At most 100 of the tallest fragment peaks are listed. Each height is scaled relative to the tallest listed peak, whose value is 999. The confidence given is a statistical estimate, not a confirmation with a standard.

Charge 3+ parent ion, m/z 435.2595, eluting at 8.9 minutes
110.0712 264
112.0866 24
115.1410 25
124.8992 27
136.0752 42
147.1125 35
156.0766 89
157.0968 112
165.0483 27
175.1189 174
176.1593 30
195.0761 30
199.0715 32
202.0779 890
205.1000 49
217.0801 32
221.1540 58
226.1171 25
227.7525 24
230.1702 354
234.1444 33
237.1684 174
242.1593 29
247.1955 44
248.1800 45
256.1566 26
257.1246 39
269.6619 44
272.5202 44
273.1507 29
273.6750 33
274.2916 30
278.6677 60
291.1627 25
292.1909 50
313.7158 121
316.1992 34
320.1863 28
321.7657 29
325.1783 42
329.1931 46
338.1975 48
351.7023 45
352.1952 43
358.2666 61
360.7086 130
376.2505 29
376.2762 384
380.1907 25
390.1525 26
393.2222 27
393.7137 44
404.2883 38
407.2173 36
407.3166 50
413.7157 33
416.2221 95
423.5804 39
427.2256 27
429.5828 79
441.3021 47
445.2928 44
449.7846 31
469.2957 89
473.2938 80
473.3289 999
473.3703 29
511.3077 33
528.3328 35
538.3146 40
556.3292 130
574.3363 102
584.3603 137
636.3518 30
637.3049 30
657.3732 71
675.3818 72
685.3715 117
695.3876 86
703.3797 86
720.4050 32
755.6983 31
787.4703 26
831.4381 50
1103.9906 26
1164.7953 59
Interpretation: K[+229.1629]SEEQPK[+229.1629]
How sure: tentative, 50%
Lower-ranked matches: [+229.1629]-KSEEQPK[+229.1629] (doubtful, 15%); something else (doubtful, 35%)
The fragments leave the site open.
Precursor neutral mass: 1302.757 Da
Explained peaks (first sequence): 473.3289 [y2], 376.2762 [y1], 230.1702 [cleaved tag], 237.1684 [y2++], 584.3603 [y3-NH3], 556.3292 [b3-H2O], 685.3715 [b4-H2O], 574.3363 [b3], 416.2221 [b5++], 703.3797 [b4], 429.5828 [precursor-NH3+++], 675.3818 [a4], 358.2666 [y1-H2O], 278.6677 [b3-H2O++], 831.4381 [b5], 445.2928 [b2], 352.1952 [b4++], 407.2173 [b5-H2O++]

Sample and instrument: The sample was sourced from Chryseobacterium sp. P567. Sample conditions: strain: WX1; material: cells; time: 24 h; medium: doxycycline degradation medium. Proteins were cut into peptides with trypsin. Instrument used: Orbitrap Exploris 480. Fragmentation used: HCD.